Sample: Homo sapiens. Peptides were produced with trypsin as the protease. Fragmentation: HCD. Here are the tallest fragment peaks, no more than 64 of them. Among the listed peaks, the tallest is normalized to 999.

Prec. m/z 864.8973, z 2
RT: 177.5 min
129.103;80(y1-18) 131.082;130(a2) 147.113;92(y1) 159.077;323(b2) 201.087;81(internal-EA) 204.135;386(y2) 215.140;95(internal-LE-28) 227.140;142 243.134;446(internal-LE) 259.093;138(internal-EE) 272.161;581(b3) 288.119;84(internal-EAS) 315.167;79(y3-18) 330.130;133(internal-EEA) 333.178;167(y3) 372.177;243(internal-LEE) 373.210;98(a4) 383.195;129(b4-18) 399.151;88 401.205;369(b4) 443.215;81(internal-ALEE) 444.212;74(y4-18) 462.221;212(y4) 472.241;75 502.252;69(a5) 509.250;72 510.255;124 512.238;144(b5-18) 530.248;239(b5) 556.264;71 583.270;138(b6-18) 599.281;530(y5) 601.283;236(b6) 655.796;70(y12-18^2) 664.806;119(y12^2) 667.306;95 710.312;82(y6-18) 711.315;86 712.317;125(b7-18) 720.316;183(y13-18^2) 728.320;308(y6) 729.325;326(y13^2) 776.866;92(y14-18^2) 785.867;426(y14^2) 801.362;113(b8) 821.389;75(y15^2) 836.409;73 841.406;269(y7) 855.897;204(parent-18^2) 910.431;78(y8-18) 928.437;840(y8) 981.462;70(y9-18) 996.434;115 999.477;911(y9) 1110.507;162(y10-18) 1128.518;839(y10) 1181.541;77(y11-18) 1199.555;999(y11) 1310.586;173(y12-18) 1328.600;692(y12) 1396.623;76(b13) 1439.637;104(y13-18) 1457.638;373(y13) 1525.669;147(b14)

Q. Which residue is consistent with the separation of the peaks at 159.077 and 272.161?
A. The spacing comes out at 113.084. That corresponds to leucine or isoleucine (L/I), residue mass 113.084.

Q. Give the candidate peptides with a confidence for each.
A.
- SALEEAEASLEHEEGK - secure, 99%

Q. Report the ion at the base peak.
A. m/z 1199.555 is y11: the last 11 residues (AEASLEHEEGK), charge 1+.

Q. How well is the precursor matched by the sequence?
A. The theoretical value, m/z 864.8998, yields a relative error of -2.9 ppm.

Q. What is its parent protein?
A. Myosin-6 (MYH6, P13533), residues 1544 to 1559 (not unique: other genes encoding it, 1).

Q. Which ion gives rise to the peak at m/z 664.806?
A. For m/z 664.806, the assignment is y12^2: the last 12 residues (EAEASLEHEEGK), charge 2+.